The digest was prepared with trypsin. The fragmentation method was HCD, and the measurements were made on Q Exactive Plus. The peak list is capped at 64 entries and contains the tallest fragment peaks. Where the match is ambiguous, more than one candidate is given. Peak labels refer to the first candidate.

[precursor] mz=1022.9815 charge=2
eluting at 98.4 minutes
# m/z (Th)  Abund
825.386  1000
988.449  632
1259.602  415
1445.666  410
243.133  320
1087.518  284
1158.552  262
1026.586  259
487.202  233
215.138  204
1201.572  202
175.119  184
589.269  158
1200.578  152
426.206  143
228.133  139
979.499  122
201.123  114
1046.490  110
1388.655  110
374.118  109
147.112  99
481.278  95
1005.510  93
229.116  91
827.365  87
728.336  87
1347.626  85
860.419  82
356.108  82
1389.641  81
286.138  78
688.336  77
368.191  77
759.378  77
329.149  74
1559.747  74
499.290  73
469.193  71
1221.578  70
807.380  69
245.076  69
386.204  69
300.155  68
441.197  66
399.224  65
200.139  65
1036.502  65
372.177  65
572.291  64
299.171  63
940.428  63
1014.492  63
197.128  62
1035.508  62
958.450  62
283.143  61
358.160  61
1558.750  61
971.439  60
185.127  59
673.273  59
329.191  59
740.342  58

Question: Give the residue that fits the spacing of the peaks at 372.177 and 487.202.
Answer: The step is 115.025; aspartate (D) has residue mass 115.027 and matches it.

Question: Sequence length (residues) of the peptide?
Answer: The peptide is 18 residues long.

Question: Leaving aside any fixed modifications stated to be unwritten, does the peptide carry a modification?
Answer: No modifications to list.

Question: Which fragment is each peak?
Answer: y7 at 825.386; y8 at 988.449; y11 at 1259.602; y13 at 1445.666; b2 at 243.133; y9 at 1087.518; y10 at 1158.552; b4 at 487.202; a2 at 215.138; int(PGRD) at 426.206; int(DL-CO) at 201.123; y12 at 1388.655; int(EED) at 374.118; int(DL) at 229.116; y6 at 728.336; int(EED-H2O) at 356.108; int(DLG) at 286.138; y2 at 329.149; y14 isotope at 1559.747; b4-H2O at 469.193; y7-H2O at 807.380; int(ED) at 245.076; int(LGE) at 300.155; b3 at 372.177; b9-H2O at 940.428; int(EDL) at 358.160; y14 at 1558.750

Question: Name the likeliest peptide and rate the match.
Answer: IEEDLGETAVYPGRDAFY
How sure: 99%

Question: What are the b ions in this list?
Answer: b2, b3 and b4.

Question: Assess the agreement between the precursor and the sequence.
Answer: With a calculated m/z of 1022.9786, the error comes to +2.9 ppm.

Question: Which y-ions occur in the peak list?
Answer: y2, y6, y7, y8, y9, y10, y11, y12, y13 and y14.

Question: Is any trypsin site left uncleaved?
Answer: Cleavage was missed after R14, for a total of 1.